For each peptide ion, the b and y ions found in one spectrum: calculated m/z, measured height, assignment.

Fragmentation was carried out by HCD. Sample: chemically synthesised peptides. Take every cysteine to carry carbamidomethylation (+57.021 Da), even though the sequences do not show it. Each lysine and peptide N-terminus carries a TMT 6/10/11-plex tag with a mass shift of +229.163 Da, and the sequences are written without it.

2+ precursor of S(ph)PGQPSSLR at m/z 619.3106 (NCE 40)
175.119 (69) <y1> | 288.203 (8) <y2> | 375.235 (6) <y3> | 397.169 (60) <b1> | 462.267 (4) <y4> | 551.243 (6) <b3> | 559.320 (49) <y5> | 679.301 (23) <b4> | 687.378 (8) <y6> | 744.400 (12) <y7> |
841.453 (100) <y8>

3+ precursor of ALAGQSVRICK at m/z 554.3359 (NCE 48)
301.207 (100) <b1> | 376.276 (35) <y1> | 403.249 (2) <y4++> | 414.291 (82) <b2> | 452.784 (3) <y5++> | 485.328 (66) <b3> | 496.300 (2) <y6++> | 506.809 (8) <b8++> | 536.306 (62) <y2> | 542.350 (48) <b4> |
588.840 (3) <y8++> | 624.358 (5) <y9++> | 649.390 (29) <y3> | 670.409 (33) <b5> | 680.900 (3) <y10++> | 757.441 (16) <b6> | 856.509 (5) <b7> | 991.592 (2) <y6> | 1176.672 (3) <y8> | 1247.709 (2) <y9>

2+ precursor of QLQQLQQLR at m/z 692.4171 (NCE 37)
175.119 (71) <y1> | 288.203 (10) <y2> | 358.229 (100) <b1> | 416.262 (11) <y3> | 471.313 (47) <b2> | 544.320 (15) <y4> | 599.371 (58) <b3> | 657.404 (25) <y5> | 727.430 (89) <b4> | 785.463 (32) <y6> |
840.514 (48) <b5> | 913.521 (38) <y7> | 968.573 (35) <b6> | 1026.605 (80) <y8> | 1096.631 (19) <b7> | 1209.715 (25) <b8>

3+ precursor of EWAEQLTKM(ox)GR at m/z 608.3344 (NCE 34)
359.213 (100) <b1> | 539.816 (50) <y7++> | 616.329 (100) <b3> | 722.914 (100) <b8++> | 745.372 (100) <b4> | 873.430 (50) <b5>

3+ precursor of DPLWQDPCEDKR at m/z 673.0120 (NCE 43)
175.119 (24) <y1> | 266.692 (81) <y2++> | 324.206 (6) <y3++> | 345.197 (100) <b1> | 388.727 (3) <y4++> | 442.250 (22) <b2> | 468.742 (4) <y5++> | 517.269 (90) <y6++> | 532.377 (23) <y2> | 555.334 (42) <b3> |
647.404 (2) <y3> | 731.851 (3) <y9++> | 741.413 (11) <b4> | 776.446 (2) <y4> | 836.919 (3) <y11++> | 869.472 (3) <b5> | 936.477 (2) <y5> | 984.499 (12) <b6> | 1033.530 (11) <y6>

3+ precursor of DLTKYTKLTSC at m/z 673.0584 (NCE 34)
179.048 (36) <y1> | 266.081 (25) <y2> | 345.197 (100) <b1> | 367.128 (5) <y3> | 458.281 (26) <b2> | 458.797 (35) <b4++> | 480.212 (3) <y4> | 540.329 (25) <b5++> | 559.329 (19) <b3> | 590.853 (21) <b6++> |
729.923 (10) <y8++> | 769.482 (9) <b7++> | 780.447 (18) <y9++> | 826.023 (6) <b8++> | 836.989 (39) <y10++> | 837.470 (44) <y5> | 876.547 (4) <b9++> | 938.518 (14) <y6> | 1079.650 (4) <b5> | 1101.581 (12) <y7> |
1180.698 (2) <b6>

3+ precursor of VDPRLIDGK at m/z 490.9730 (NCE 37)
329.239 (6) <b1> | 376.276 (4) <y1> | 433.297 (16) <y2> | 444.266 (80) <b2> | 465.800 (2) <y6++> | 514.327 (100) <y7++> | 548.324 (6) <y3> | 661.408 (3) <y4> | 774.492 (3) <y5>

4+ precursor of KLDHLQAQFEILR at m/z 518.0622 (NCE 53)
175.119 (13) <y1> | 288.203 (3) <y2> | 294.218 (5) <b1++> | 318.204 (1) <b4+++> | 350.760 (3) <b2++> | 401.287 (5) <y3> | 408.273 (100) <b3++> | 476.803 (13) <b4++> | 530.330 (3) <y4> | 533.345 (2) <b5++> |
587.428 (2) <b1> | 677.398 (2) <y5> | 815.539 (2) <b3>